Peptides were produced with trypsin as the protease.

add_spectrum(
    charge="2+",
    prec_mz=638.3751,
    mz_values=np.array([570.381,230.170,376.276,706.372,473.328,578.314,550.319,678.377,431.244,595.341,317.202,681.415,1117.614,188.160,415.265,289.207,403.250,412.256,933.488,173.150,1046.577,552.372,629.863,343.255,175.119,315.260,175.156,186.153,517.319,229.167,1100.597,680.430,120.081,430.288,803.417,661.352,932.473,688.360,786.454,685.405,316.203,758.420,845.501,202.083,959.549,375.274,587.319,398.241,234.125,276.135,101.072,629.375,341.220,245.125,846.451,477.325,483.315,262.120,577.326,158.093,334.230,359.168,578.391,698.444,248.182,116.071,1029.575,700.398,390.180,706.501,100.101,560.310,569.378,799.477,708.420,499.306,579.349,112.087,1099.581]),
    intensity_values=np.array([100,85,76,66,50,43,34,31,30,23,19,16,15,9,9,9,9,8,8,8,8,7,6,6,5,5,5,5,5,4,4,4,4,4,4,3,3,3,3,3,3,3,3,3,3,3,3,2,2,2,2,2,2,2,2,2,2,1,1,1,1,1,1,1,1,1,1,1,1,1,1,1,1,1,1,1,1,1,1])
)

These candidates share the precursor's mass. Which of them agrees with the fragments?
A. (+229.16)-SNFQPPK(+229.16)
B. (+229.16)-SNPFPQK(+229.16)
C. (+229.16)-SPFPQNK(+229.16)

(A)
Compare the matched b and y ions: 11 for A, 5 for B and 3 for C.

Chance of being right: 99%
Peaks accounted for: [(570.381, "y(3)"), (230.170, "cleaved tag"), (376.276, "y(1)"), (706.372, "b(4)"), (473.328, "y(2)"), (578.314, "b(3)"), (550.319, "a(3)"), (678.377, "a(4)"), (431.244, "b(2)"), (317.202, "b(1)"), (681.415, "y(4)-NH3"), (289.207, "a(1)"), (403.250, "a(2)"), (552.372, "y(3)-H2O"), (629.863, "p-NH3^2+"), (680.430, "y(4)-H2O"), (120.081, "imm F"), (803.417, "b(5)"), (688.360, "b(4)-H2O"), (845.501, "y(5)"), (959.549, "y(6)"), (234.125, "internal-NF-CO"), (276.135, "internal-FQ"), (101.072, "imm Q"), (629.375, "p-H2O^2+"), (262.120, "internal-NF"), (698.444, "y(4)"), (390.180, "internal-NFQ")]